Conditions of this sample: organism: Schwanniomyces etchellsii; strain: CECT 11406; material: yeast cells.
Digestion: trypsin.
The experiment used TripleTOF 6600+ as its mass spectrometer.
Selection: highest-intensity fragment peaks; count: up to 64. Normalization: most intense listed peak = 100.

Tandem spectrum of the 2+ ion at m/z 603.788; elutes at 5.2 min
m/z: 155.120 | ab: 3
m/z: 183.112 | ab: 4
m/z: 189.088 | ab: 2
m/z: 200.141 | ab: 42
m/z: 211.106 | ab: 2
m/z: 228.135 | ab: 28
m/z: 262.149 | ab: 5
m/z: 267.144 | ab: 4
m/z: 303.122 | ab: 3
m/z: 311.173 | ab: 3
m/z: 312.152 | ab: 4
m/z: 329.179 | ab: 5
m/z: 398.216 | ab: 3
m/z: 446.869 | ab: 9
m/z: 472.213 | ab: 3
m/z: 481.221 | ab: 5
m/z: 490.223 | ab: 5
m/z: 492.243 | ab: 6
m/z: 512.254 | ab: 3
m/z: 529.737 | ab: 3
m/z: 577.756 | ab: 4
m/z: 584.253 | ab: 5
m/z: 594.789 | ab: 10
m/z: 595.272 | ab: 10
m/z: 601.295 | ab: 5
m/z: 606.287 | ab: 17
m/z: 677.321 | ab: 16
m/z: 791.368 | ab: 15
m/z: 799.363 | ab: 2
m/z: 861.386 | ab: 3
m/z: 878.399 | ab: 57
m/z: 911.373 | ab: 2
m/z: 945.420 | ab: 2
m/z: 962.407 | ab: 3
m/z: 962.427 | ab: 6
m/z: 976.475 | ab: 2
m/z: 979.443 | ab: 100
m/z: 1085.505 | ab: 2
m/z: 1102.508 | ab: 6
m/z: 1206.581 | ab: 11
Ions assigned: 189.088 = internal TS | 200.141 = a2 | 211.106 = b2-NH3 | 228.135 = b2 | 262.149 = y2 | 311.173 = b3-H2O | 312.152 = b3-NH3 | 329.179 = b3 | 481.221 = y9-H2O^2 | 490.223 = y9^2 | 492.243 = y4 | 512.254 = b5-H2O | 594.789 = p-H2O^2 | 595.272 = p-NH3^2 | 601.295 = b6 | 606.287 = y5 | 677.321 = y6 | 791.368 = y7 | 799.363 = b8-NH3 | 861.386 = y8-NH3 | 878.399 = y8 | 945.420 = b9 | 962.427 = y9-NH3 | 979.443 = y9
Potential peptides: {"NLTSNANTESR": "99%"}
Monoisotopic mass: 1205.5636 Da
Cleavages seen: 7 of 10